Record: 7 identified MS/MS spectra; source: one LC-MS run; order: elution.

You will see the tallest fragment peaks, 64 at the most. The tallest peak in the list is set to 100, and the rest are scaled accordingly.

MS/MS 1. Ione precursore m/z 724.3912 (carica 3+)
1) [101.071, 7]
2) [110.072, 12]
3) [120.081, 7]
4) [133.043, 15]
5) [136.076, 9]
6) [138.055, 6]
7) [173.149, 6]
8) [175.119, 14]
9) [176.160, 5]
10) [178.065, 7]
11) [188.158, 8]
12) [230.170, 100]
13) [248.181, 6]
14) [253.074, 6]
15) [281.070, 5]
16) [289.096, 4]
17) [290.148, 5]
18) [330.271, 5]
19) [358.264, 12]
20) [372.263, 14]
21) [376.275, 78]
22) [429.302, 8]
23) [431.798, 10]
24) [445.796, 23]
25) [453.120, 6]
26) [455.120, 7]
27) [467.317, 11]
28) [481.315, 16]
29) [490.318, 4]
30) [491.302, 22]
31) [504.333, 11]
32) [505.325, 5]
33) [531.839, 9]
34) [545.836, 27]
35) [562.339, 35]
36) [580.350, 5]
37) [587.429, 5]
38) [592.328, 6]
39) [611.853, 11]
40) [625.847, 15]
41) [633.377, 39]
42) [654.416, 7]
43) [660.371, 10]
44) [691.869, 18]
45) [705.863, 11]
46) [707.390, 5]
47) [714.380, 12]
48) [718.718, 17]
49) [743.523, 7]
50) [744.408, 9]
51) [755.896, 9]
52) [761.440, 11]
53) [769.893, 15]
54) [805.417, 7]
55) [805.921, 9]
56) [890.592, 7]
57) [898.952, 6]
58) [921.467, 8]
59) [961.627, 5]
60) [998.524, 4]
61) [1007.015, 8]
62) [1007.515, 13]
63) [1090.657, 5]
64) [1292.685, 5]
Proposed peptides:
#1 [TMT6plex]-K[TMT6plex]GVFAEC[Carbamidomethyl]C[Carbamidomethyl]QAADK[TMT6plex] 99%
Mods: a TMT 6/10/11-plex tag on the N-terminus, a TMT 6/10/11-plex tag on K1, carbamidomethylation on C7, carbamidomethylation on C8 and a TMT 6/10/11-plex tag on K13; Protein match: Albumin (ALB, P49822); Protein's organism: Canis lupus
Explained peaks:
1) [101.071, 7] immonium Q
2) [110.072, 12] ?
3) [120.081, 7] immonium F
4) [133.043, 15] immonium C(cam)
5) [136.076, 9] ?
6) [138.055, 6] ?
7) [173.149, 6] ?
8) [175.119, 14] ?
9) [176.160, 5] ?
10) [178.065, 7] ?
11) [188.158, 8] ?
12) [230.170, 100] cleaved tag
13) [248.181, 6] ?
14) [253.074, 6] ?
15) [281.070, 5] ?
16) [289.096, 4] int(C[Carbamidomethyl]Q)
17) [290.148, 5] ?
18) [330.271, 5] ?
19) [358.264, 12] y1-H2O
20) [372.263, 14] b3 2+
21) [376.275, 78] y1
22) [429.302, 8] ?
23) [431.798, 10] ?
24) [445.796, 23] b4 2+
25) [453.120, 6] ?
26) [455.120, 7] ?
27) [467.317, 11] ?
28) [481.315, 16] b5 2+
29) [490.318, 4] ?
30) [491.302, 22] y2
31) [504.333, 11] ?
32) [505.325, 5] ?
33) [531.839, 9] ?
34) [545.836, 27] b6 2+
35) [562.339, 35] y3
36) [580.350, 5] ?
37) [587.429, 5] b1
38) [592.328, 6] ?
39) [611.853, 11] ?
40) [625.847, 15] b7 2+
41) [633.377, 39] y4
42) [654.416, 7] ?
43) [660.371, 10] ?
44) [691.869, 18] ?
45) [705.863, 11] b8 2+
46) [707.390, 5] ?
47) [714.380, 12] ?
48) [718.718, 17] precursor-NH3 3+
49) [743.523, 7] b3
50) [744.408, 9] y5-NH3
51) [755.896, 9] ?
52) [761.440, 11] y5
53) [769.893, 15] b9 2+
54) [805.417, 7] b10 2+
55) [805.921, 9] b10 2+ isotope
56) [890.592, 7] b4
57) [898.952, 6] ?
58) [921.467, 8] y6
59) [961.627, 5] b5
60) [998.524, 4] ?
61) [1007.015, 8] ?
62) [1007.515, 13] ?
63) [1090.657, 5] b6
64) [1292.685, 5] ?

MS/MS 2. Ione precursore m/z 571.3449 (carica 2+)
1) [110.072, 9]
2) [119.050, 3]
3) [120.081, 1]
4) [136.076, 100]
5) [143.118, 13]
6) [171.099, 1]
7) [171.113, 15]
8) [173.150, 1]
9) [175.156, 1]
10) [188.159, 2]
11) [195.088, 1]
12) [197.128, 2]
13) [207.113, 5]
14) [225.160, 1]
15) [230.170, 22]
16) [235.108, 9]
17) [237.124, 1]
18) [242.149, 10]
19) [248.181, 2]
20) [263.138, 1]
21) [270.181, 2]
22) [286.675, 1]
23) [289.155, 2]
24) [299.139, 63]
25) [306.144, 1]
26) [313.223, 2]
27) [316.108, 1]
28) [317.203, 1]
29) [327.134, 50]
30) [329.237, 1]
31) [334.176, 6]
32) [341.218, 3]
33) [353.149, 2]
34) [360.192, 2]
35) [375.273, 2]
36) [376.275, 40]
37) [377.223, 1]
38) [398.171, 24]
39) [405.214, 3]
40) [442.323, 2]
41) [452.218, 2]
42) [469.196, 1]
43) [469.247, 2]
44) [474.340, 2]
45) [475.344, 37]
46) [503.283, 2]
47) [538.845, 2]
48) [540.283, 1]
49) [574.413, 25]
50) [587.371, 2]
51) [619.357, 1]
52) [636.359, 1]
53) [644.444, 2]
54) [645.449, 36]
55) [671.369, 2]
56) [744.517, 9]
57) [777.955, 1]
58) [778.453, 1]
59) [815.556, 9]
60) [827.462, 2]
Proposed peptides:
#1 YYAVAVVK[TMT6plex] 99%
Mods: a TMT 6/10/11-plex tag on K8
Explained peaks:
1) [110.072, 9] ?
2) [119.050, 3] ?
3) [120.081, 1] ?
4) [136.076, 100] immonium Y
5) [143.118, 13] int(AV-CO)
6) [171.099, 1] ?
7) [171.113, 15] int(AV)
8) [173.150, 1] ?
9) [175.156, 1] ?
10) [188.159, 2] ?
11) [195.088, 1] ?
12) [197.128, 2] ?
13) [207.113, 5] int(YA-CO)
14) [225.160, 1] ?
15) [230.170, 22] cleaved tag
16) [235.108, 9] int(YA)
17) [237.124, 1] ?
18) [242.149, 10] int(AVA)
19) [248.181, 2] ?
20) [263.138, 1] ?
21) [270.181, 2] int(VAV)
22) [286.675, 1] ?
23) [289.155, 2] ?
24) [299.139, 63] a2
25) [306.144, 1] ?
26) [313.223, 2] ?
27) [316.108, 1] ?
28) [317.203, 1] ?
29) [327.134, 50] b2
30) [329.237, 1] ?
31) [334.176, 6] int(YAV)
32) [341.218, 3] int(AVAV)
33) [353.149, 2] ?
34) [360.192, 2] ?
35) [375.273, 2] ?
36) [376.275, 40] y1
37) [377.223, 1] ?
38) [398.171, 24] b3
39) [405.214, 3] int(YAVA)
40) [442.323, 2] ?
41) [452.218, 2] ?
42) [469.196, 1] ?
43) [469.247, 2] ?
44) [474.340, 2] ?
45) [475.344, 37] y2
46) [503.283, 2] ?
47) [538.845, 2] ?
48) [540.283, 1] ?
49) [574.413, 25] y3
50) [587.371, 2] ?
51) [619.357, 1] ?
52) [636.359, 1] ?
53) [644.444, 2] ?
54) [645.449, 36] y4
55) [671.369, 2] ?
56) [744.517, 9] y5
57) [777.955, 1] ?
58) [778.453, 1] ?
59) [815.556, 9] y6
60) [827.462, 2] ?

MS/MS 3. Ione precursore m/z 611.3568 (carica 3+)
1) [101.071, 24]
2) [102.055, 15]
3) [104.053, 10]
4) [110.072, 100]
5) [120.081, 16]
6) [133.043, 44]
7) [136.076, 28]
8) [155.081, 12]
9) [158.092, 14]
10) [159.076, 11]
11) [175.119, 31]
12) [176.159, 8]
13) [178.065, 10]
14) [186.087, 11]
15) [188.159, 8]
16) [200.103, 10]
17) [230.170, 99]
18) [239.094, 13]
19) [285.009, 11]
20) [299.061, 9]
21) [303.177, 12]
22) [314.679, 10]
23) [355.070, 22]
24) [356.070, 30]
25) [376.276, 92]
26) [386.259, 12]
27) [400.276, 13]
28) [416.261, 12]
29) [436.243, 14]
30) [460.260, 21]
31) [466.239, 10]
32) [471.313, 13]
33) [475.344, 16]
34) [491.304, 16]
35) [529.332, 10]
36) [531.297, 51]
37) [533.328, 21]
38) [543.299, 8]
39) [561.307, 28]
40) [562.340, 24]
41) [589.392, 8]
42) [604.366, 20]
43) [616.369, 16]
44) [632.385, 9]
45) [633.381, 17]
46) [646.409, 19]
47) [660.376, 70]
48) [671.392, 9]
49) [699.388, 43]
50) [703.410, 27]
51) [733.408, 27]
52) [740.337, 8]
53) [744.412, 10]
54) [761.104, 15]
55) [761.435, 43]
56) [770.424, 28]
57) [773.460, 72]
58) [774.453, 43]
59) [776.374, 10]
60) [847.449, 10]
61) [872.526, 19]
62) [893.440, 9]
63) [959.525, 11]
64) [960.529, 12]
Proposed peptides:
#1 [TMT6plex]-ETTVLVAQN[Deamidated]GNVK[TMT6plex] 99%
Mods: a TMT 6/10/11-plex tag on the N-terminus, deamidation on N9 and a TMT 6/10/11-plex tag on K13; Protein match: Versican core protein (VCAN, A0A8P0NAS1); Protein's organism: Canis lupus
Explained peaks:
1) [101.071, 24] immonium Q
2) [102.055, 15] immonium E
3) [104.053, 10] ?
4) [110.072, 100] ?
5) [120.081, 16] ?
6) [133.043, 44] ?
7) [136.076, 28] ?
8) [155.081, 12] ?
9) [158.092, 14] ?
10) [159.076, 11] ?
11) [175.119, 31] ?
12) [176.159, 8] ?
13) [178.065, 10] ?
14) [186.087, 11] ?
15) [188.159, 8] ?
16) [200.103, 10] ?
17) [230.170, 99] cleaved tag
18) [239.094, 13] ?
19) [285.009, 11] ?
20) [299.061, 9] ?
21) [303.177, 12] ?
22) [314.679, 10] ?
23) [355.070, 22] ?
24) [356.070, 30] ?
25) [376.276, 92] y1
26) [386.259, 12] ?
27) [400.276, 13] ?
28) [416.261, 12] ?
29) [436.243, 14] ?
30) [460.260, 21] b2
31) [466.239, 10] ?
32) [471.313, 13] ?
33) [475.344, 16] y2
34) [491.304, 16] ?
35) [529.332, 10] ?
36) [531.297, 51] ?
37) [533.328, 21] ?
38) [543.299, 8] b3-H2O
39) [561.307, 28] b3
40) [562.340, 24] ?
41) [589.392, 8] y3
42) [604.366, 20] ?
43) [616.369, 16] ?
44) [632.385, 9] a4
45) [633.381, 17] ?
46) [646.409, 19] y4
47) [660.376, 70] b4
48) [671.392, 9] ?
49) [699.388, 43] ?
50) [703.410, 27] ?
51) [733.408, 27] ?
52) [740.337, 8] ?
53) [744.412, 10] y5-NH3
54) [761.104, 15] ?
55) [761.435, 43] y5
56) [770.424, 28] ?
57) [773.460, 72] b5
58) [774.453, 43] ?
59) [776.374, 10] ?
60) [847.449, 10] ?
61) [872.526, 19] b6
62) [893.440, 9] ?
63) [959.525, 11] ?
64) [960.529, 12] y7

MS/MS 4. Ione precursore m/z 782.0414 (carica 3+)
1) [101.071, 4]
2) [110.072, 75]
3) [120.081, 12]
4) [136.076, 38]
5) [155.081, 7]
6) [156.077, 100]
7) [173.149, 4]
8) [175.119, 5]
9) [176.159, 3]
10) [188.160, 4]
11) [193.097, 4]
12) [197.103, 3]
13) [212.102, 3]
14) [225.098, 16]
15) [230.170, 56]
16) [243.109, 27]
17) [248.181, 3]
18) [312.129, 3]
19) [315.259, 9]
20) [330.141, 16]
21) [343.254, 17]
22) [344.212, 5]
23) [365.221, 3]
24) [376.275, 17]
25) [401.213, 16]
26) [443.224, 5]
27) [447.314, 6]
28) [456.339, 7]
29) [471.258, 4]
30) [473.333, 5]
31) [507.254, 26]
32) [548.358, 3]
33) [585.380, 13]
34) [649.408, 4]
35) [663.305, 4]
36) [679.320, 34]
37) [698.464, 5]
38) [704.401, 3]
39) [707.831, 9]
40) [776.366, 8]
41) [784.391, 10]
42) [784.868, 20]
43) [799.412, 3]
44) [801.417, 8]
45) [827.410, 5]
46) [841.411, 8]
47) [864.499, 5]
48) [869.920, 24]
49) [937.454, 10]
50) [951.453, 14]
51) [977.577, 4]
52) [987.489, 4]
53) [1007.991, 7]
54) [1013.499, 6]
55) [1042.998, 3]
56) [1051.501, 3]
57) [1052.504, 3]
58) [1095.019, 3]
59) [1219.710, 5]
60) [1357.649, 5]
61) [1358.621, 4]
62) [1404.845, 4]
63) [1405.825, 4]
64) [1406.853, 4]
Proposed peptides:
#1 [TMT6plex]-NWRDPDQTDGPGLGYLSSH 99%
Mods: a TMT 6/10/11-plex tag on the N-terminus; Protein match: Gelsolin (GSN, A0A8I3P0N3); Protein's organism: Canis lupus
Explained peaks:
1) [101.071, 4] immonium Q
2) [110.072, 75] immonium H
3) [120.081, 12] ?
4) [136.076, 38] immonium Y
5) [155.081, 7] int(GP)
6) [156.077, 100] y1
7) [173.149, 4] ?
8) [175.119, 5] ?
9) [176.159, 3] ?
10) [188.160, 4] ?
11) [193.097, 4] ?
12) [197.103, 3] ?
13) [212.102, 3] int(GPG)
14) [225.098, 16] y2-H2O
15) [230.170, 56] cleaved tag
16) [243.109, 27] y2
17) [248.181, 3] ?
18) [312.129, 3] y3-H2O
19) [315.259, 9] ?
20) [330.141, 16] y3
21) [343.254, 17] ?
22) [344.212, 5] b1
23) [365.221, 3] ?
24) [376.275, 17] ?
25) [401.213, 16] b4 2+
26) [443.224, 5] y4
27) [447.314, 6] ?
28) [456.339, 7] ?
29) [471.258, 4] ?
30) [473.333, 5] ?
31) [507.254, 26] b6 2+
32) [548.358, 3] ?
33) [585.380, 13] ?
34) [649.408, 4] ?
35) [663.305, 4] y6
36) [679.320, 34] b9 2+
37) [698.464, 5] ?
38) [704.401, 3] ?
39) [707.831, 9] b10 2+
40) [776.366, 8] precursor-NH3 3+
41) [784.391, 10] b4-NH3
42) [784.868, 20] b12 2+
43) [799.412, 3] ?
44) [801.417, 8] b4
45) [827.410, 5] ?
46) [841.411, 8] b13 2+
47) [864.499, 5] ?
48) [869.920, 24] b14 2+
49) [937.454, 10] ?
50) [951.453, 14] b15 2+
51) [977.577, 4] ?
52) [987.489, 4] y10
53) [1007.991, 7] b16 2+
54) [1013.499, 6] b6
55) [1042.998, 3] b17-NH3 2+
56) [1051.501, 3] b17 2+
57) [1052.504, 3] ?
58) [1095.019, 3] b18 2+
59) [1219.710, 5] ?
60) [1357.649, 5] ?
61) [1358.621, 4] ?
62) [1404.845, 4] ?
63) [1405.825, 4] ?
64) [1406.853, 4] ?

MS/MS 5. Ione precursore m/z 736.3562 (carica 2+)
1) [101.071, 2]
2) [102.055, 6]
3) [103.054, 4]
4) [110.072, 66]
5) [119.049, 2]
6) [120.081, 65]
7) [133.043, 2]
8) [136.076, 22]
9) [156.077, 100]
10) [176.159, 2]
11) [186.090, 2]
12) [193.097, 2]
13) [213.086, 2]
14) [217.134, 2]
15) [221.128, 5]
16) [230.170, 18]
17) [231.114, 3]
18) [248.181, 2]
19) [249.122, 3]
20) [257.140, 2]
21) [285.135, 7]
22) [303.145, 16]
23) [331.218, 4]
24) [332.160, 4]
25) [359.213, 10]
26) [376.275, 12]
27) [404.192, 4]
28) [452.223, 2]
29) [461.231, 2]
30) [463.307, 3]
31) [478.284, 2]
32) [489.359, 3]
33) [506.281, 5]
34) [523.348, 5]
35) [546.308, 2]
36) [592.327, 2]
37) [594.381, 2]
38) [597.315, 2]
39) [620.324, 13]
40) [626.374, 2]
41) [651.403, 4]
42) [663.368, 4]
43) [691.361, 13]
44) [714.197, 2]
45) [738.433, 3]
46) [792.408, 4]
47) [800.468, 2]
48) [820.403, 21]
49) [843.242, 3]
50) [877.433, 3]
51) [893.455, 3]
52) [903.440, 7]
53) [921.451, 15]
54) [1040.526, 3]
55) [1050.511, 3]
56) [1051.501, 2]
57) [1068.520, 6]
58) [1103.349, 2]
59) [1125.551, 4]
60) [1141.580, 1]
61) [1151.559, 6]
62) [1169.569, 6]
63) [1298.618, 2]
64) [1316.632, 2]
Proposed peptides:
#1 [TMT6plex]-EFNAETFTFH 99%
Mods: a TMT 6/10/11-plex tag on the N-terminus
Explained peaks:
1) [101.071, 2] ?
2) [102.055, 6] immonium E
3) [103.054, 4] ?
4) [110.072, 66] immonium H
5) [119.049, 2] ?
6) [120.081, 65] immonium F
7) [133.043, 2] ?
8) [136.076, 22] ?
9) [156.077, 100] y1
10) [176.159, 2] ?
11) [186.090, 2] ?
12) [193.097, 2] ?
13) [213.086, 2] ?
14) [217.134, 2] ?
15) [221.128, 5] int(TF-CO)
16) [230.170, 18] cleaved tag
17) [231.114, 3] int(TF-H2O)
18) [248.181, 2] ?
19) [249.122, 3] int(TF)
20) [257.140, 2] ?
21) [285.135, 7] y2-H2O
22) [303.145, 16] y2
23) [331.218, 4] a1
24) [332.160, 4] ?
25) [359.213, 10] b1
26) [376.275, 12] ?
27) [404.192, 4] y3
28) [452.223, 2] ?
29) [461.231, 2] ?
30) [463.307, 3] ?
31) [478.284, 2] a2
32) [489.359, 3] ?
33) [506.281, 5] b2
34) [523.348, 5] ?
35) [546.308, 2] ?
36) [592.327, 2] a3
37) [594.381, 2] ?
38) [597.315, 2] ?
39) [620.324, 13] b3
40) [626.374, 2] ?
41) [651.403, 4] ?
42) [663.368, 4] a4
43) [691.361, 13] b4
44) [714.197, 2] ?
45) [738.433, 3] ?
46) [792.408, 4] a5
47) [800.468, 2] ?
48) [820.403, 21] b5
49) [843.242, 3] ?
50) [877.433, 3] ?
51) [893.455, 3] a6
52) [903.440, 7] b6-H2O
53) [921.451, 15] b6
54) [1040.526, 3] a7
55) [1050.511, 3] b7-H2O
56) [1051.501, 2] b7-NH3
57) [1068.520, 6] b7
58) [1103.349, 2] ?
59) [1125.551, 4] ?
60) [1141.580, 1] ?
61) [1151.559, 6] b8-H2O
62) [1169.569, 6] b8
63) [1298.618, 2] b9-H2O
64) [1316.632, 2] b9

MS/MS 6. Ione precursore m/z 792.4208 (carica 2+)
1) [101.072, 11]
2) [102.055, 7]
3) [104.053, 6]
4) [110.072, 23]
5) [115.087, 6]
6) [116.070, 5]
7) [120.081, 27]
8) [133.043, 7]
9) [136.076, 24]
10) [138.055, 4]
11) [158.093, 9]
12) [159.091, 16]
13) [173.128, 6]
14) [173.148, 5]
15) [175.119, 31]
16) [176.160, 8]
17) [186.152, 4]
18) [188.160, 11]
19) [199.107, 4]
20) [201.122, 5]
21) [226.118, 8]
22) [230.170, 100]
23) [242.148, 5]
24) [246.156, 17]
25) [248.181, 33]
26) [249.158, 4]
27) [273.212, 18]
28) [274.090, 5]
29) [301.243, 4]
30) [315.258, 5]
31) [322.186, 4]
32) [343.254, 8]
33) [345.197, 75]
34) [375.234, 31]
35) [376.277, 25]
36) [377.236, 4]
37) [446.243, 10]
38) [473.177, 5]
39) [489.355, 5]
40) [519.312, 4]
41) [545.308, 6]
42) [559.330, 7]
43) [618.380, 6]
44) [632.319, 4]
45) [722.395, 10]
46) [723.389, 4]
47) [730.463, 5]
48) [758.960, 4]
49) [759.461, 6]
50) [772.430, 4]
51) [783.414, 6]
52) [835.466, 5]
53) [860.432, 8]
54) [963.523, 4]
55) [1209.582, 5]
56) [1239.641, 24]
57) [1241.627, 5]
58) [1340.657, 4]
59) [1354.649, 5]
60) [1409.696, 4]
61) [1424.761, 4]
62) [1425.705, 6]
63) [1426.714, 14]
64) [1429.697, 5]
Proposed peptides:
#1 [TMT6plex]-N[Deamidated]TLYLQMN[Deamidated]SLR 98%
Mods: a TMT 6/10/11-plex tag on the N-terminus, deamidation on N1 and deamidation on N8
Explained peaks:
1) [101.072, 11] immonium Q
2) [102.055, 7] ?
3) [104.053, 6] immonium M
4) [110.072, 23] ?
5) [115.087, 6] ?
6) [116.070, 5] ?
7) [120.081, 27] ?
8) [133.043, 7] ?
9) [136.076, 24] immonium Y
10) [138.055, 4] ?
11) [158.093, 9] y1-NH3
12) [159.091, 16] ?
13) [173.128, 6] ?
14) [173.148, 5] ?
15) [175.119, 31] y1
16) [176.160, 8] ?
17) [186.152, 4] ?
18) [188.160, 11] ?
19) [199.107, 4] ?
20) [201.122, 5] ?
21) [226.118, 8] ?
22) [230.170, 100] cleaved tag
23) [242.148, 5] ?
24) [246.156, 17] ?
25) [248.181, 33] ?
26) [249.158, 4] ?
27) [273.212, 18] ?
28) [274.090, 5] ?
29) [301.243, 4] ?
30) [315.258, 5] ?
31) [322.186, 4] ?
32) [343.254, 8] ?
33) [345.197, 75] b1
34) [375.234, 31] y3
35) [376.277, 25] ?
36) [377.236, 4] ?
37) [446.243, 10] b2
38) [473.177, 5] ?
39) [489.355, 5] ?
40) [519.312, 4] ?
41) [545.308, 6] ?
42) [559.330, 7] b3
43) [618.380, 6] ?
44) [632.319, 4] ?
45) [722.395, 10] b4
46) [723.389, 4] ?
47) [730.463, 5] ?
48) [758.960, 4] ?
49) [759.461, 6] ?
50) [772.430, 4] ?
51) [783.414, 6] precursor-H2O 2+
52) [835.466, 5] b5
53) [860.432, 8] ?
54) [963.523, 4] b6
55) [1209.582, 5] b8
56) [1239.641, 24] y10
57) [1241.627, 5] ?
58) [1340.657, 4] ?
59) [1354.649, 5] ?
60) [1409.696, 4] b10
61) [1424.761, 4] ?
62) [1425.705, 6] ?
63) [1426.714, 14] ?
64) [1429.697, 5] ?

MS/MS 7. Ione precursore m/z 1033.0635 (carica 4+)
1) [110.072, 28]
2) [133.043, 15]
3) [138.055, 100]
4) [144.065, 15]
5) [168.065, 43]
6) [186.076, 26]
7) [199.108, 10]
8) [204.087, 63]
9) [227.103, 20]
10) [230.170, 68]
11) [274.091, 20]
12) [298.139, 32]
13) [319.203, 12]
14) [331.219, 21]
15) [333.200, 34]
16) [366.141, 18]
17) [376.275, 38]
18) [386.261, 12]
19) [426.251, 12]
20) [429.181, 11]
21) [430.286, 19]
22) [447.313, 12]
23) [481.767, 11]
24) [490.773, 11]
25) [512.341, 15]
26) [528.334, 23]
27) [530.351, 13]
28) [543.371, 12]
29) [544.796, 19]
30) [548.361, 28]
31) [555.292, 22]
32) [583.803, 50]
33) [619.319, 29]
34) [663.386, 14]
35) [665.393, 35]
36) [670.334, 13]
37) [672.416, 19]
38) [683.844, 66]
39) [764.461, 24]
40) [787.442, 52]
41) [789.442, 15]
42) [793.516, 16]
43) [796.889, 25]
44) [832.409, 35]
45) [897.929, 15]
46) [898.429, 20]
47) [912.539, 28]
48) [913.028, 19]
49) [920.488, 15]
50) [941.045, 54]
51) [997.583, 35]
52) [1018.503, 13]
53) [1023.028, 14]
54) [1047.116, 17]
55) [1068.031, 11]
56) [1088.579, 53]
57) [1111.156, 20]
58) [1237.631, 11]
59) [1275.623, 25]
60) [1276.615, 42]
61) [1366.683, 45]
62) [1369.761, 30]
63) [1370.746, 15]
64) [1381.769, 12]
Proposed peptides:
#1 [TMT6plex]-AQVHVSEEGAEPEAMLQVLGPK[TMT6plex]PALPAGAEDTAK[TMT6plex] picked at isotope +1 99%
Mods: a TMT 6/10/11-plex tag on the N-terminus, a TMT 6/10/11-plex tag on K22 and a TMT 6/10/11-plex tag on K34; Protein match: Gelsolin (GSN, A0A8I3P0N3); Protein's organism: Canis lupus
Explained peaks:
1) [110.072, 28] immonium H
2) [133.043, 15] ?
3) [138.055, 100] ?
4) [144.065, 15] ?
5) [168.065, 43] ?
6) [186.076, 26] ?
7) [199.108, 10] int(EP-CO)
8) [204.087, 63] ?
9) [227.103, 20] int(EP)
10) [230.170, 68] cleaved tag
11) [274.091, 20] ?
12) [298.139, 32] int(AEP)
13) [319.203, 12] ?
14) [331.219, 21] ?
15) [333.200, 34] b4 2+
16) [366.141, 18] ?
17) [376.275, 38] y1
18) [386.261, 12] ?
19) [426.251, 12] b6 2+
20) [429.181, 11] int(PEAM)
21) [430.286, 19] y2-NH3
22) [447.313, 12] y2
23) [481.767, 11] b7-H2O 2+
24) [490.773, 11] b7 2+
25) [512.341, 15] int(GPK[TMT6plex])
26) [528.334, 23] b3
27) [530.351, 13] y3-H2O
28) [543.371, 12] ?
29) [544.796, 19] y9 2+
30) [548.361, 28] y3
31) [555.292, 22] b8 2+
32) [583.803, 50] b9 2+
33) [619.319, 29] b10 2+
34) [663.386, 14] y4
35) [665.393, 35] b4
36) [670.334, 13] ?
37) [672.416, 19] ?
38) [683.844, 66] b11 2+
39) [764.461, 24] b5
40) [787.442, 52] ?
41) [789.442, 15] ?
42) [793.516, 16] ?
43) [796.889, 25] b13 2+
44) [832.409, 35] b14 2+
45) [897.929, 15] b15 2+
46) [898.429, 20] b15 2+ isotope
47) [912.539, 28] y14 2+
48) [913.028, 19] ?
49) [920.488, 15] y7
50) [941.045, 54] y15 2+
51) [997.583, 35] y16 2+
52) [1018.503, 13] b17 2+
53) [1023.028, 14] ?
54) [1047.116, 17] y17 2+
55) [1068.031, 11] b18 2+
56) [1088.579, 53] y9
57) [1111.156, 20] y18 2+
58) [1237.631, 11] b10
59) [1275.623, 25] ?
60) [1276.615, 42] ?
61) [1366.683, 45] b11
62) [1369.761, 30] y12
63) [1370.746, 15] ?
64) [1381.769, 12] y23 2+

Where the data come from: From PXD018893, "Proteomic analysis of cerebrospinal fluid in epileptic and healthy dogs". Sample: Canis lupus familiaris. Cerebrospinal fluid proteomes of healthy dogs, dogs with idiopathic epilepsy with or without antiepileptic medication, and dogs with seizures due to structural brain abnormalities were compared. Individual samples were TMT-labelled and multiplexed with a pooled internal standard. Recorded for this sample: material: cerebrospinal fluid. The protein sample was treated with trypsin for digestion. The instrument was Q Exactive Plus.